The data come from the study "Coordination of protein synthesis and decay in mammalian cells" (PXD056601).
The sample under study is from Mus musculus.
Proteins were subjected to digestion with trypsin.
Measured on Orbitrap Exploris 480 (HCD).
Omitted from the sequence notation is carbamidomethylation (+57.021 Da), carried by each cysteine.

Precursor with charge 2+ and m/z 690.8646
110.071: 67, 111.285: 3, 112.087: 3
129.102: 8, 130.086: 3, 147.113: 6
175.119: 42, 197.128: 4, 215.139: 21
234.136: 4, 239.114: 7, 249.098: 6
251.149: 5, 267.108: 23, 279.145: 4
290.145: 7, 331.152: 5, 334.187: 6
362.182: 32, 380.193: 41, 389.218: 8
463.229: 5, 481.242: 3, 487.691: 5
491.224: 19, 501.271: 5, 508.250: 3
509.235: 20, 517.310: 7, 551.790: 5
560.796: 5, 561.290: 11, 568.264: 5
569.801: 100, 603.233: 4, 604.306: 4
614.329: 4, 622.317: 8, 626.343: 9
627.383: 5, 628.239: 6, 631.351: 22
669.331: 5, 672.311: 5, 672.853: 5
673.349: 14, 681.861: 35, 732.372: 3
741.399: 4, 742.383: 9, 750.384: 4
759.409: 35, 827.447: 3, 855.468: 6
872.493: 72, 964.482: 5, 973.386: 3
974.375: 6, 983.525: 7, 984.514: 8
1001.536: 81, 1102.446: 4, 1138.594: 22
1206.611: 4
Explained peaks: y1+ 175.119; y2+ 290.145; y3+ 389.218; y4+ 517.310; y5+ 631.351; y6+ 759.409; y7+ 872.493; y8+ 1001.536; y8++ 501.271; y9+ 1138.594; y9++ 569.801; y10++ 626.343; b3+ 380.193; b4+ 509.235; b5+ 622.317; b6+ 750.384; b10+ 1206.611; y5-NH3+ 614.329; y6-H2O+ 741.399; y6-NH3+ 742.383; y7-NH3+ 855.468; y8-H2O+ 983.525; y8-NH3+ 984.514; y9-H2O++ 560.796; y9-NH3++ 561.290; b3-H2O+ 362.182; b4-H2O+ 491.224; b5-H2O+ 604.306; b6-H2O+ 732.372; a2+ 215.139; a4+ 481.242; precursor-H2O++ 681.861; HE-CO internal 239.114; HE-H2O internal 249.098; IH internal 251.149; HE internal 267.108; HELQ internal 508.250; immonium H 110.071; immonium R-NH3 112.087
Best match: EIHELQNKVDR
Match confidence: 0.99
Theoretical neutral mass: 1379.7157 Da; Backbone bonds with an ion: 10 of 10; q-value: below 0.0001; From protein: Afadin (Afdn, Q9QZQ1); Taxon: Mus musculus